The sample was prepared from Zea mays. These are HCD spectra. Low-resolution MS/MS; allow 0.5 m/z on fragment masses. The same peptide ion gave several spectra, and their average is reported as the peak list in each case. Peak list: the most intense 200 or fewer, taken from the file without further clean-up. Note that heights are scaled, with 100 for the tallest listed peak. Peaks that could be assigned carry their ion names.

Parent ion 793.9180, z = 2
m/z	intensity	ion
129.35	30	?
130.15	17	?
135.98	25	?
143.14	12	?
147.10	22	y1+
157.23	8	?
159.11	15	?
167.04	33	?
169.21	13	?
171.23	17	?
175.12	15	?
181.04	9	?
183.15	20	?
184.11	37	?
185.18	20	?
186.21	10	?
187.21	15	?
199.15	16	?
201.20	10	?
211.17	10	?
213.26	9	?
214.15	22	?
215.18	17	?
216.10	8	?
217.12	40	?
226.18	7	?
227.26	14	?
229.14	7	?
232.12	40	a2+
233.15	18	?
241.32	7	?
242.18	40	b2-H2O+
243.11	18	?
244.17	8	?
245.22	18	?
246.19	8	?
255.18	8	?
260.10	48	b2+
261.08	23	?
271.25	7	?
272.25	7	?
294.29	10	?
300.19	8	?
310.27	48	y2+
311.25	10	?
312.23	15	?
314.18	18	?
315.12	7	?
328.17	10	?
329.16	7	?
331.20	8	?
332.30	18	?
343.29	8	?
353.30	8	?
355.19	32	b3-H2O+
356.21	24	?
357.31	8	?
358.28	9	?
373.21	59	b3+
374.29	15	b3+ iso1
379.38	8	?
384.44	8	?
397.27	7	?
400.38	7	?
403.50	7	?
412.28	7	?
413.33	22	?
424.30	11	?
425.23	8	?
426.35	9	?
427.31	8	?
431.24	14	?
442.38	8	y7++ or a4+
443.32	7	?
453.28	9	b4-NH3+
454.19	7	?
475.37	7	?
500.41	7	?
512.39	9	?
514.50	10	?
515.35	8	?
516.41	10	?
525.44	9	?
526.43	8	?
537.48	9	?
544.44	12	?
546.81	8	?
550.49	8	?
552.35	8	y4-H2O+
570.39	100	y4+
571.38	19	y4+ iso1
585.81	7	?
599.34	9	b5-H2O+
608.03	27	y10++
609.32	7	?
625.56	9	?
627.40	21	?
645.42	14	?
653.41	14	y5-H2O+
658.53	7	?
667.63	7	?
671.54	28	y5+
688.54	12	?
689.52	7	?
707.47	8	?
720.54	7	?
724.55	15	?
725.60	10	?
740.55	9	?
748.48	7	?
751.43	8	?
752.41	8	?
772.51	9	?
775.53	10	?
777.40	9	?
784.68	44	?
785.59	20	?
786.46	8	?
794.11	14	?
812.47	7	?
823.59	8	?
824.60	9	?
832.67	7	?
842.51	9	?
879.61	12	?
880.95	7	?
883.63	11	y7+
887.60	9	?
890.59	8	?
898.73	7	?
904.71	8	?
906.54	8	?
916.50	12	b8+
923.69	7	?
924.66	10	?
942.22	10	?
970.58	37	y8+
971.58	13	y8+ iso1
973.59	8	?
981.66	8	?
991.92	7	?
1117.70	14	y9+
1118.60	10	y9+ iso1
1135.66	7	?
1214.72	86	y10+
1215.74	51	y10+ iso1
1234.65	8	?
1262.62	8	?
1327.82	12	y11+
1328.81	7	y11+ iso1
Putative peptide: QMLPFSVLTPYYK
P(correct): 0.99
Molecular formula: C77H115N15O19S
Theoretical neutral mass: 1585.8214 Da